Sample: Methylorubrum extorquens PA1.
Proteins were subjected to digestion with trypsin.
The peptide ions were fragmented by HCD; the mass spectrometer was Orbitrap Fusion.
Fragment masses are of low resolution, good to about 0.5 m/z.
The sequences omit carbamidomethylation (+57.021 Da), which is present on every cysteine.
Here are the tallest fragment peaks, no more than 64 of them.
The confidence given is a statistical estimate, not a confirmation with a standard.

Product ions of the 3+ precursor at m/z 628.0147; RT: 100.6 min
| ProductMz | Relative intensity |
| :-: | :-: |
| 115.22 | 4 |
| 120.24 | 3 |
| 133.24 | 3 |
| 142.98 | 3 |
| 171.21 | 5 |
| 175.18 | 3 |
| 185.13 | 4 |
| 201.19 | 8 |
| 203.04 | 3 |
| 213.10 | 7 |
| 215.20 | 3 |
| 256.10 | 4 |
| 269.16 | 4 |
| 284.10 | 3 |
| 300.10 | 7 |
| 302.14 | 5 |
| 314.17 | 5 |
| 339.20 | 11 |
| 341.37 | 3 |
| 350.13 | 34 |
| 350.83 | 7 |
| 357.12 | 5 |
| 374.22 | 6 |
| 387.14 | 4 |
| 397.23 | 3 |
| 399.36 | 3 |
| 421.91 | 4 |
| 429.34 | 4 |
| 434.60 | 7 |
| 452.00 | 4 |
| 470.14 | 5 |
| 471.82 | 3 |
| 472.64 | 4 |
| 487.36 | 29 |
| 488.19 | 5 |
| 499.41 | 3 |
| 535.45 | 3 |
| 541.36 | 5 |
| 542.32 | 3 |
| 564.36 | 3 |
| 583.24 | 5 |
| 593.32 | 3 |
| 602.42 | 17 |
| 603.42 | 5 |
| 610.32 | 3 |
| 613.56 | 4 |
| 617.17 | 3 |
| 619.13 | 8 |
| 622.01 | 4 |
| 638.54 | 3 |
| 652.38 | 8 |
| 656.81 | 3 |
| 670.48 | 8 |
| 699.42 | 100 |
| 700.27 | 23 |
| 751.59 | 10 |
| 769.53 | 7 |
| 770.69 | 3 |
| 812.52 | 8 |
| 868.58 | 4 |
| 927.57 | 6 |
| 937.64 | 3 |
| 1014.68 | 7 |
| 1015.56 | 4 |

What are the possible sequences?
AALTLAEVVSDIPDIAQR (confidence 99%)

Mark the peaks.
- 175.18: y1+
- 374.22: y3+
- 487.36: y4+
- 602.42: y5+
- 699.42: y6+
- 350.13: y6++
- 812.52: y7+
- 927.57: y8+
- 1014.68: y9+
- 541.36: b6+
- 670.48: b7+
- 769.53: b8+
- 868.58: b9+
- 339.20: b4-H2O+
- 652.38: b7-H2O+
- 751.59: b8-H2O+
- 937.64: b10-H2O+
- 115.22: a2+
- 488.19: y4+ 13C
- 603.42: y5+ 13C
- 700.27: y6+ 13C
- 770.69: b8+ 13C
- 1015.56: y9+ 13C

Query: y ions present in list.
y1, y3, y4, y5, y6, y7, y8 and y9.